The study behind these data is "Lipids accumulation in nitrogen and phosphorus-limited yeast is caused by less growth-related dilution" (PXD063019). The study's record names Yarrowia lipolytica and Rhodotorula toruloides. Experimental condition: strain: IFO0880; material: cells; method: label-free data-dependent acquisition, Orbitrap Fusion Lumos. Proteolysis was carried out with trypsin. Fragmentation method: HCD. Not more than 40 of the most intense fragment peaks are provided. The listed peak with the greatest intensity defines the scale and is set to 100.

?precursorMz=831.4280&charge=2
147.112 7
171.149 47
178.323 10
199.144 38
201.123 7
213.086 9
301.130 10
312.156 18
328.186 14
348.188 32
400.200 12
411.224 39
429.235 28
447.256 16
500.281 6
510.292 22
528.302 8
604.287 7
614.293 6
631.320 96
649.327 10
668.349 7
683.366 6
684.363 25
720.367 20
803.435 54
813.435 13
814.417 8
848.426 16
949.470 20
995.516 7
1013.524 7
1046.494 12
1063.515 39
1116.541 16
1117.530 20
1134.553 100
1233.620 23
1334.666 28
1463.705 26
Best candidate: VVETVANTQAW[Oxidation]VSNK
Probability correct: 90%
Also possible: -
Molecular formula: C72H116N20O25
Calculated monoisotopic mass: 1660.8420 Da
Share of listed intensity explained: 79%
Peak assignments:
147.112: y1
171.149: a2
199.144: b2
201.123: TV internal
328.186: b3
348.188: y3
411.224: b4-18
429.235: b4
447.256: y4
510.292: b5-18
528.302: b5
631.320: y5-18
649.327: y5
720.367: y6
848.426: y7
949.470: y8
995.516: b10-18
1013.524: b10
1046.494: y9-17
1063.515: y9
1116.541: y10-18
1117.530: y10-17
1134.553: y10
1233.620: y11
1334.666: y12
1463.705: y13